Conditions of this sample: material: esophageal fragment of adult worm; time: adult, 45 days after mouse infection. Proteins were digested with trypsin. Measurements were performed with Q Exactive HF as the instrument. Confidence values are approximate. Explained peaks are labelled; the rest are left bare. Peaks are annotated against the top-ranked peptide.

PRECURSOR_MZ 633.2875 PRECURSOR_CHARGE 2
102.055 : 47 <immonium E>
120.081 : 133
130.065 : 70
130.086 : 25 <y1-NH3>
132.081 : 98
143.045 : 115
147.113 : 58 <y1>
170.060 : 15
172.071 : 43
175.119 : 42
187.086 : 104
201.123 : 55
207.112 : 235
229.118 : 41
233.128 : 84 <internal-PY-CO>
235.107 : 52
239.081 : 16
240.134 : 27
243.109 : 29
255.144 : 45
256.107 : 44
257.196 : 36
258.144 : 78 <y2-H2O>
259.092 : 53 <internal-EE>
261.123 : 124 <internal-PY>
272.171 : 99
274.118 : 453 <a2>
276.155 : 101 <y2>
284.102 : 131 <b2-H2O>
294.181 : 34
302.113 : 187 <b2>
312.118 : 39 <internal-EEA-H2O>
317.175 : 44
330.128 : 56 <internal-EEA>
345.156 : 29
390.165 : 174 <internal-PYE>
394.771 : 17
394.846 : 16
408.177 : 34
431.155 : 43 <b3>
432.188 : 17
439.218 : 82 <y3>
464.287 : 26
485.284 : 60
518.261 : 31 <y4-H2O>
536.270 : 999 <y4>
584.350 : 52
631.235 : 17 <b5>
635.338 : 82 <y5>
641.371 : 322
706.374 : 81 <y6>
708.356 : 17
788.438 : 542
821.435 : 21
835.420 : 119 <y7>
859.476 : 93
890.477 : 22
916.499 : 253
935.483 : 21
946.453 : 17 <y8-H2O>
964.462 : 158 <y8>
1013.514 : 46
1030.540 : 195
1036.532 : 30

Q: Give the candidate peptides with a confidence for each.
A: DWEEAVPYEK
Est. probability: 0.99
Further peaks fit a co-eluting peptide: SFNGAFGVNVPR (2+, m/z 632.82): y1 175.12, b2 235.11, y2 272.17, y4 485.28, y5 584.35, y6 641.37, y7 788.44, y8 859.48, y9 916.50, y10 1030.54